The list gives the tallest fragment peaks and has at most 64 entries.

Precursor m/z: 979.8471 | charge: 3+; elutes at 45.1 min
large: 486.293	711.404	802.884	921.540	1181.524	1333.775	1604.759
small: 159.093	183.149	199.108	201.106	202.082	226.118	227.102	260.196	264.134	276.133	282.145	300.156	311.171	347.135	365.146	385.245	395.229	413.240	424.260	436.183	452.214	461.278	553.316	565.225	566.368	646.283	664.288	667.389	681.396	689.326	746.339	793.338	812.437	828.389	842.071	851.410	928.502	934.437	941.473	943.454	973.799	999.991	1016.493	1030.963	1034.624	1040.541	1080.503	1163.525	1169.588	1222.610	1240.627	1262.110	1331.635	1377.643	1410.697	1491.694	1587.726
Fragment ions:
260.196  y2 +LK
486.293  y4 +PE
711.404  y6 +PQ
921.540  y8 +PI
461.278  y8²⁺
1034.624  y9 +I
1333.775  y12 +PTT
667.389  y12²⁺
202.082  b2 +NS
365.146  b3 +Y
436.183  b4 +A
565.225  b5 +E
664.288  b6 +V
793.338  b7 +E
1181.524  b10 +MKE
1377.643  b12 +PV
689.326  b12²⁺
1491.694  b13 +N
746.339  b13²⁺
1604.759  b14 +L
802.884  b14²⁺
851.410  b15²⁺ +P
347.135  b3-H2O
646.283  b6-H2O
1587.726  b14-NH3
943.454  b17-H2O²⁺
999.991  b18-H2O²⁺
199.108  int PT
226.118  int PQ
227.102  int EP
282.145  int AEV-H2O
300.156  int AEV
311.171  int PVN
413.240  int LPTT
452.214  int PQPE
Proposed sequence: NSYAEVEMKEPVNLPTTIPIPQPELK
Probability: 99%
Modifications: none
Elemental formula: C132H213N31O42S
Precursor error: -0.4 ppm
Share of listed intensity explained: 78%
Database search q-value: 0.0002
Neutral mass: 2936.519 Da
Residues whose order the peaks leave open: N1-S2, M8-E10, P11-V12, P19-I20, P21-Q22, P23-E24, L25-K26

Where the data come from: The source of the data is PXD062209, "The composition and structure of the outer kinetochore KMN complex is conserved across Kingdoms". This sample is of Arabidopsis thaliana origin. Sample conditions: material: cell suspension culture; extract: GSrhino affinity purification, on-bead digest. Digestion: trypsin. For these measurements the instrument was Q Exactive.